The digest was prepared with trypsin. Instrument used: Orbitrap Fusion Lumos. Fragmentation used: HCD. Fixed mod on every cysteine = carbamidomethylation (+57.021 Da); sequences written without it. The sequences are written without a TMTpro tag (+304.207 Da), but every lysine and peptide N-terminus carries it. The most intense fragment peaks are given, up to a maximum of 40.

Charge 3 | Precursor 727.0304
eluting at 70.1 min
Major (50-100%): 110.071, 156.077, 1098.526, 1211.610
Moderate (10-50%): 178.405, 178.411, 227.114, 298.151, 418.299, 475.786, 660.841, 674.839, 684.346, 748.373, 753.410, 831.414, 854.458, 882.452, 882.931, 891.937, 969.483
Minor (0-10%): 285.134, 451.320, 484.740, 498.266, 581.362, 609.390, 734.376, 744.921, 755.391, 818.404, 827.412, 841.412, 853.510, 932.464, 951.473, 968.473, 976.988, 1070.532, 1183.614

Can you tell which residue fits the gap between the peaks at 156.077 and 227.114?
The gap comes to 71.037. The residue that fits is alanine (A), residue mass 71.037.

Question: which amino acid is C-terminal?
Histidine (H).

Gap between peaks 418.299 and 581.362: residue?
Observed difference: 163.063. Matching residue: tyrosine (Y). Residue mass: 163.063.

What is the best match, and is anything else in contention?
LYGDESELHFWTVAAH
Chance of being right: 99%
Lower-ranked matches: none

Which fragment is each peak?
156.077 is y1+, 110.071 is imm(H), 1098.526 is b7+, 1211.610 is b8+, 674.839 is b9++, 748.373 is b10++, 882.931 is b12-H2O++, 753.410 is b4+, 227.114 is y2+, 418.299 is b1+, 882.452 is b5+, 854.458 is a5+, 891.937 is b12++, 298.151 is y3+, 969.483 is b6+, 831.414 is y7+, 684.346 is y6+, 841.412 is b11++, 484.740 is y8++, 581.362 is b2+, 951.473 is b6-H2O+, 932.464 is b13-H2O++, 285.134 is HF internal, 1183.614 is a8+, 1070.532 is a7+, 968.473 is y8+, 976.988 is b14++, 498.266 is y5+

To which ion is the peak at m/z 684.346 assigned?
m/z 684.346 corresponds to y6+, i.e. the last 6 residues (WTVAAH), charge 1+.

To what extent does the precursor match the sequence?
The calculated m/z equals 727.0308; accordingly, the error equals -0.6 ppm.

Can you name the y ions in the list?
y1, y2, y3, y5, y6, y7 and y8.

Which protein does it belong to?
WD repeat-containing protein 11 (WDR11, Q9BZH6), residues 919 to 934.